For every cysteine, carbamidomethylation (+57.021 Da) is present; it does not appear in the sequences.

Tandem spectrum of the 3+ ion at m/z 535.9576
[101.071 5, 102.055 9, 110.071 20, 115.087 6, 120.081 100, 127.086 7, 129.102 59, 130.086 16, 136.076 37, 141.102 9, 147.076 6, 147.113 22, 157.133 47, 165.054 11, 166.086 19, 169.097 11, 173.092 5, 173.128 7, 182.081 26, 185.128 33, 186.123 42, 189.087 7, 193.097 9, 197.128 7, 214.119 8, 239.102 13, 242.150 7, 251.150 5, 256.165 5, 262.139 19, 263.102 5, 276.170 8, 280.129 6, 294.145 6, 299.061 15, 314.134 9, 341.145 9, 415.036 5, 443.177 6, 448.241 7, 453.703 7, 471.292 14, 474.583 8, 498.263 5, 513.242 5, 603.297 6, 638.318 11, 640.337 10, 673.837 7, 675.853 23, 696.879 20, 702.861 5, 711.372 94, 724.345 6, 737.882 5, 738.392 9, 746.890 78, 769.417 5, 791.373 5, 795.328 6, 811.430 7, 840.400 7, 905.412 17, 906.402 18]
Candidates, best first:
* LAAAGRVKDEFSVDK - almost certain, 99%
Modified residues: none | Calculated monoisotopic mass: 1604.8522 Da | Mass error: -0.8 ppm | Cleavages seen: 8 of 14 | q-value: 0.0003 | Neutral mass: 1604.851 Da | Residues whose order the peaks leave open: G5-D9, E10-F11, S12-V13
Fragment ions:
102.055	imm. E
120.081	imm. F
129.102	y1-H2O
130.086	y1-NH3
147.113	y1
157.133	a2
185.128	b2
214.119	AAA internal
256.165	b3
262.139	y2
448.241	y4
474.583	y13³⁺
498.263	y14³⁺
640.337	y11²⁺
675.853	y12²⁺
702.861	y13-NH3²⁺
711.372	y13²⁺
724.345	y6
737.882	y14-H2O²⁺
746.890	y14²⁺

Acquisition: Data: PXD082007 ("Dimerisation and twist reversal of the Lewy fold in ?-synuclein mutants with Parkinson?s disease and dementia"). The analysed material came from Homo sapiens. The sample: material: brain; extract: sarkosyl-insoluble fraction; method: label-free LC-MS/MS, Q Exactive Plus. Digestion was done with trypsin. MS/MS fragmentation: HCD.